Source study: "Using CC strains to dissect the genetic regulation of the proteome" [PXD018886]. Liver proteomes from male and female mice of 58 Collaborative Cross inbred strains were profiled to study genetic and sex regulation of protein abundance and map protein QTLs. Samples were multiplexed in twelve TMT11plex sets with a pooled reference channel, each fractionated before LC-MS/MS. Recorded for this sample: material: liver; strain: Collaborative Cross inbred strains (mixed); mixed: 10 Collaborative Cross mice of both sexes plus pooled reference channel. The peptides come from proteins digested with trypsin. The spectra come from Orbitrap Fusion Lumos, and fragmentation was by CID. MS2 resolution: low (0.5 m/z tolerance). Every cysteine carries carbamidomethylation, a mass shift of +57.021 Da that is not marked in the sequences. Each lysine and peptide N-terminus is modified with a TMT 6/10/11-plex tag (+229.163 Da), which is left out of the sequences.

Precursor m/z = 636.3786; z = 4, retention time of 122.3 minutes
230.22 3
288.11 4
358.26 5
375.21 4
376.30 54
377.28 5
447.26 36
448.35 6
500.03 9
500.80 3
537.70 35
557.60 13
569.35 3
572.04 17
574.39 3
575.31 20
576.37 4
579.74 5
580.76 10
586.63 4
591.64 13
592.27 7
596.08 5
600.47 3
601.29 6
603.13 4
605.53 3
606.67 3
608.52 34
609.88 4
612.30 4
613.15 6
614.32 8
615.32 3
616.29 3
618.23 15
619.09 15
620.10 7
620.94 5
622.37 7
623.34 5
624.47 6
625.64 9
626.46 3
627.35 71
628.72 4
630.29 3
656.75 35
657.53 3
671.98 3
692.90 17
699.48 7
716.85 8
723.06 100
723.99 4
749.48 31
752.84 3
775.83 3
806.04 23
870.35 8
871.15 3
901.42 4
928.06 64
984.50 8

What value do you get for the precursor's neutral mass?
First m/z − 1.00728, then × 4: 2541.485 Da.

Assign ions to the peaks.
376.30: y1, 447.26: y2, 575.31: y3, 572.04: b6++, 692.90: b8++, 749.48: b9++, 806.04: b10++, 928.06: b12++, 699.48: b2-NH3, 870.35: y13++ or b11++, 377.28: y1 isotope, 448.35: y2 isotope, 576.37: y3 isotope

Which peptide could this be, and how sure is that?
KESPELLELIEDLQAK 99%